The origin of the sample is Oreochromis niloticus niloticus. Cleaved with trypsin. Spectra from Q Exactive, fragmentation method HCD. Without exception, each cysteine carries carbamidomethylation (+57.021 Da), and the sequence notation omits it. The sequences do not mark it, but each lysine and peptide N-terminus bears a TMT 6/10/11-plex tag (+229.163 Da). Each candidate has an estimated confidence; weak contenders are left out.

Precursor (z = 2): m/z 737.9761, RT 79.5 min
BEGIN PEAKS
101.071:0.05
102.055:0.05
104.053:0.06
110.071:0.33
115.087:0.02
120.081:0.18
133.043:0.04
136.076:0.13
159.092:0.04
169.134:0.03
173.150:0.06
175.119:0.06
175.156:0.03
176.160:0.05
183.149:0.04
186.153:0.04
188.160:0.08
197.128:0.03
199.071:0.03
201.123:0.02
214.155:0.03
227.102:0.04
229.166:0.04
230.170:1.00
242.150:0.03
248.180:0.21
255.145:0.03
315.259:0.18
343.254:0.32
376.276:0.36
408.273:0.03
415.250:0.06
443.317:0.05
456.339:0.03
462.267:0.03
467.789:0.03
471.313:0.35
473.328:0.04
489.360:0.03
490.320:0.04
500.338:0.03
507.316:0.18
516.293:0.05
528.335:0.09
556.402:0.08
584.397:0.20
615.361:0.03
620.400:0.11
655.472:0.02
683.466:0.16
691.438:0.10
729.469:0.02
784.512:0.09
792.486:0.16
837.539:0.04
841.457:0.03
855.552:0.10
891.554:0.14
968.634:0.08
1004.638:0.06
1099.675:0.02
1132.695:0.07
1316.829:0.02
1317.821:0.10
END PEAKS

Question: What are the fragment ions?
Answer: y1 = 376.276; y2 = 507.316; y3 = 620.400; y4 = 691.438; y5 = 792.486; y6 = 891.554; y7 = 1004.638; y8 = 1132.695; b1 = 343.254; b2 = 471.313; b3 = 584.397; b4 = 683.466; b5 = 784.512; b6 = 855.552; b7 = 968.634; b8 = 1099.675; b6-H2O = 837.539; a1 = 315.259; a2 = 443.317; a3 = 556.402; a4 = 655.472; precursor-NH3^2 = 729.469; int(VT) = 201.123; int(QI-CO) = 214.155; int(QI) = 242.150; Imm-Q = 101.071; Imm-M = 104.053; whole tag = 230.170

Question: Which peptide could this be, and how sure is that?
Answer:
  LQIVTAIMK	secure

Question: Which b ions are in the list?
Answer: b1, b2, b3, b4, b5, b6, b7 and b8.

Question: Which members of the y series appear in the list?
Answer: y1, y2, y3, y4, y5, y6, y7 and y8.